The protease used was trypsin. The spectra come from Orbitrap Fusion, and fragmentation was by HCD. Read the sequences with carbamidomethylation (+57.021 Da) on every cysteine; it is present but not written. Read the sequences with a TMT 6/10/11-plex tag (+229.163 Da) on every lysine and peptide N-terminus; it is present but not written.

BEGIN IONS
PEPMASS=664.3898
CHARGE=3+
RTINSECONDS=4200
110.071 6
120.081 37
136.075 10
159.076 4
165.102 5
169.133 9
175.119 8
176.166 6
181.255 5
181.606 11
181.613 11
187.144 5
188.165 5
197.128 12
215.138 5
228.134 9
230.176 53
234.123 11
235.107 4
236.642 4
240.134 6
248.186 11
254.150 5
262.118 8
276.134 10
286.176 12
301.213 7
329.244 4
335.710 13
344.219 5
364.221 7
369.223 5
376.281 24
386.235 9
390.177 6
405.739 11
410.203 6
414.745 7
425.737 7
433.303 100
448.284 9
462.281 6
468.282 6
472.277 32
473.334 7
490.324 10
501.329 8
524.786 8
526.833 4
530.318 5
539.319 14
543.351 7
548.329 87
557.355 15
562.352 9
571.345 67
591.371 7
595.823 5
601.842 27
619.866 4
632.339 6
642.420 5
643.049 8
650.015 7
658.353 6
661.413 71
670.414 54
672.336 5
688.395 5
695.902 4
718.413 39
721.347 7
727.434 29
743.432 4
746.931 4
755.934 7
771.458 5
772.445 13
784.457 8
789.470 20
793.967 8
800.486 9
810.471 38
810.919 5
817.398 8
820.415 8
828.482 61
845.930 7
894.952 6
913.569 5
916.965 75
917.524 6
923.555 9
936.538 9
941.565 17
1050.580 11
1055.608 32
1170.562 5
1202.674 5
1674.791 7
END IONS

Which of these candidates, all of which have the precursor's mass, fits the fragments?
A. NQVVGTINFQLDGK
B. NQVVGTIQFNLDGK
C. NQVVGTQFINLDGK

Choice A (NQVVGTINFQLDGK).

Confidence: very strong, 99%
Matched peaks:
- 120.081: F immonium
- 159.076: int GT
- 187.144: int TI-CO
- 197.128: int TI-H2O
- 215.138: int TI
- 228.134: int QV
- 234.123: int NF-CO
- 262.118: int NF
- 276.134: int FQ
- 344.219: b(1)
- 376.281: y(1)
- 386.235: y(5)-H2O++
- 390.177: int NFQ
- 433.303: y(2)
- 472.277: b(2)
- 530.318: y(3)-H2O
- 543.351: a(3)
- 548.329: y(3)
- 571.345: b(3)
- 642.420: a(4)
- 661.413: y(4)
- 670.414: b(4)
- 727.434: b(5)
- 771.458: y(5)-H2O
- 772.445: y(5)-NH3
- 789.470: y(5)
- 800.486: a(6)
- 810.471: b(6)-H2O
- 828.482: b(6)
- 913.569: a(7)
- 923.555: b(7)-H2O
- 936.538: y(6)
- 941.565: b(7)
- 1050.580: y(7)
- 1055.608: b(8)
- 1202.674: b(9)